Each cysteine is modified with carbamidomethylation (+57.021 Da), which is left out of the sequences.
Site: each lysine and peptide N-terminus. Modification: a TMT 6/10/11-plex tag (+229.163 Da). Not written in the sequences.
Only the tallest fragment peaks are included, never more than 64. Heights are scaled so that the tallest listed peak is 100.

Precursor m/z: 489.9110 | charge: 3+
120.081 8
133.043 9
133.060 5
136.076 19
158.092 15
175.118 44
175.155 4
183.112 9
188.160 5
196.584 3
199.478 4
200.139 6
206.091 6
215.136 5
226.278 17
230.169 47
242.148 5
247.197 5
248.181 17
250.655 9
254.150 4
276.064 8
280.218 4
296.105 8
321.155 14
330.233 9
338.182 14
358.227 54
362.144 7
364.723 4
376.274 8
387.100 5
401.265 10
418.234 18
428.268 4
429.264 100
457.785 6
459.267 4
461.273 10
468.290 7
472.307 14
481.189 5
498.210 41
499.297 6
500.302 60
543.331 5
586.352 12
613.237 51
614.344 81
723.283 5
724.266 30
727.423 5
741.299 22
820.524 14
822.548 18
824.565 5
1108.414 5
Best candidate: QAANLQDCYR, 99%
Chemical formula: C58[13C]4H99N18[15N]O20S | Calculated mass: 1466.7139 Da | Mass error: -1.9 ppm | Explained intensity: 74% | Bond coverage: 9 of 9 | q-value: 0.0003 | Organism: Homo sapiens
Matched peaks: b2 429.264, b4 614.344, b3 500.302, b1 358.227, y4 613.237, whole tag 230.169, y1 175.118, y3 498.210, y5-NH3 724.266, y5 741.299, imm(Y) 136.076, y1-NH3 158.092, a3 472.307, y2-NH3 321.155, y2 338.182, a4 586.352, a2 401.265, a1 330.233, imm(C(cam)) 133.043, internal DC 276.064, y5-H2O^2+ 362.144, b5 727.423, y3-NH3 481.189, y5-H2O 723.283, internal LQ 242.148

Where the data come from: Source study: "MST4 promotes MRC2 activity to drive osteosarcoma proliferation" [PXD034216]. Organism(s): Homo sapiens. Experimental condition: strain: SaOS-2; material: osteosarcoma cells; tmt mix: MST4 overexpression and empty vector control, three replicates each. Protease: trypsin. The instrument was Orbitrap Fusion, and the fragmentation method was HCD.